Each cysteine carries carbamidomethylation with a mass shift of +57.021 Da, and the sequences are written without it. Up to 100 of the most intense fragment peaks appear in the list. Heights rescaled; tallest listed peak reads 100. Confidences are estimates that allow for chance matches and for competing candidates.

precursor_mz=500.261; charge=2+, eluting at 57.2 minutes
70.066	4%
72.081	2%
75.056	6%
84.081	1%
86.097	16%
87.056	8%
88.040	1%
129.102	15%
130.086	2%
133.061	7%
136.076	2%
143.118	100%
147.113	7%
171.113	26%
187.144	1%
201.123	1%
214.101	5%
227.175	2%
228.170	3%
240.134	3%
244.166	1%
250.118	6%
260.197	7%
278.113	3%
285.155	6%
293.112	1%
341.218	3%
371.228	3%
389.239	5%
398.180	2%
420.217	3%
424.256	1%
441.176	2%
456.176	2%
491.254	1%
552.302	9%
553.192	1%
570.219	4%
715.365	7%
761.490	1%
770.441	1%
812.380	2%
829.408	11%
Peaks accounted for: a2 (143.118), b2 (171.113), immonium L/I (86.097), y1-H2O (129.102), y6 (829.408), y4 (552.302), immonium N (87.056), y2 (260.197), y1 (147.113), y5 (715.365), b3 (285.155), NY-CO internal (250.118), y3 (389.239), NYYE internal (570.219), NY internal (278.113), y3-H2O (371.228), y6-NH3 (812.380), NYY internal (441.176), y1-NH3 (130.086), immonium Y (136.076), YYE internal (456.176), immonium K-NH3 (84.081), YE internal (293.112), precursor-H2O^2 (491.254)
Best match: GINYYEIK
P(correct): 99%
Mods: none; Chemical formula: C47H70N10O14; Calculated mass: 998.5073 Da; Share of listed intensity explained: 84%; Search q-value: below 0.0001; From protein: Glutamate carboxypeptidase (CNAG_00176, J9VDE9); Protein positions: 213-220; Observed mass: 998.507 Da

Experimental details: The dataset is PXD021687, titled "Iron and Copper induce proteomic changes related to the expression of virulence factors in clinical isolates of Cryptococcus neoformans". Taxon: Cryptococcus neoformans VNI. Conditions of this sample: strain: clinical isolate 2807 (VNI); material: cytoplasmic protein extract of yeast cells; medium: minimal medium. enzyme=trypsin. Mass spectrometer used: Q Exactive HF.